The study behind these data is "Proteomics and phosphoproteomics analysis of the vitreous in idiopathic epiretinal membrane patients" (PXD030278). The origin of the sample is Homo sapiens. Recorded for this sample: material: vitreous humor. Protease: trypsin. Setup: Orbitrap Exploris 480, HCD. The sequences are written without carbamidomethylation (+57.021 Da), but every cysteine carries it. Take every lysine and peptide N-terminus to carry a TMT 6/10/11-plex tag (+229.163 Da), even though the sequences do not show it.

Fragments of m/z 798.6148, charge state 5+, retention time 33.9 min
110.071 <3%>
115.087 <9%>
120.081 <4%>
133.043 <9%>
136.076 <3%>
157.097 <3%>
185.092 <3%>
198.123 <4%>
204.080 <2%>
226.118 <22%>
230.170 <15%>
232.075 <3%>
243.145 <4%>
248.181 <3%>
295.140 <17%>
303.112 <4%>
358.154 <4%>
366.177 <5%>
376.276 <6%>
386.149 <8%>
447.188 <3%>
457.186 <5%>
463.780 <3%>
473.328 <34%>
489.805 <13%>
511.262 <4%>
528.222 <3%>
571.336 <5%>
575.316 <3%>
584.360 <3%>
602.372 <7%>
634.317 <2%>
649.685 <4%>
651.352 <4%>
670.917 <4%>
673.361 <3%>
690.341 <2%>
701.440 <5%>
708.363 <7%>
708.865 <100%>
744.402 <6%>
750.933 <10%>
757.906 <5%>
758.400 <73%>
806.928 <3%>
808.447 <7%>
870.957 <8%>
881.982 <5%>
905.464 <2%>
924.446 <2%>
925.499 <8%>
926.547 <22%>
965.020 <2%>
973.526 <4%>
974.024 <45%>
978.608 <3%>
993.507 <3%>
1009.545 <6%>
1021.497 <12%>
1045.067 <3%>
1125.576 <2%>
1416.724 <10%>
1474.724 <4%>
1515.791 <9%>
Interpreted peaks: {"376.276": "y(1) +K", "473.328": "y(2) +P", "602.372": "y(3) +E", "701.440": "y(4) +V", "926.547": "y(6) +PQ", "463.780": "y(6)^2", "670.917": "y(8)^2 +GK", "750.933": "y(9)^2 +C", "808.447": "y(10)^2 +D", "881.982": "y(11)^2 +F", "925.499": "y(12)^2 +S", "974.024": "y(13)^2 +P", "649.685": "y(13)^3", "1009.545": "y(14)^2 +A", "673.361": "y(14)^3", "1045.067": "y(15)^2 +A", "978.608": "b(4)", "489.805": "b(4)^2", "571.336": "b(5)^2 +Y", "651.352": "b(6)^2 +C", "1416.724": "b(7) +D", "708.865": "b(7)^2", "1515.791": "b(8) +V", "758.400": "b(8)^2", "806.928": "b(9)^2 +P", "870.957": "b(10)^2 +Q", "584.360": "y(3)-H2O", "965.020": "y(13)-H2O^2", "157.097": "internal-PS-CO", "185.092": "internal-PS", "198.123": "internal-PQ-CO", "204.080": "internal-CA-CO", "226.118": "internal-PQ", "232.075": "internal-CA", "303.112": "internal-CAA", "386.149": "internal-PQC", "447.188": "internal-PSFD", "457.186": "internal-PQCA", "528.222": "internal-PQCAA", "575.316": "internal-CGK", "690.341": "internal-DCGK", "120.081": "imm. F", "133.043": "imm. C(cam)", "136.076": "imm. Y", "230.170": "intact tag"}
Leading candidate: KLYDYCDVPQCAAPSFDCGKPQVEPK (prob. 0.99)
Precursor error: +0.8 ppm
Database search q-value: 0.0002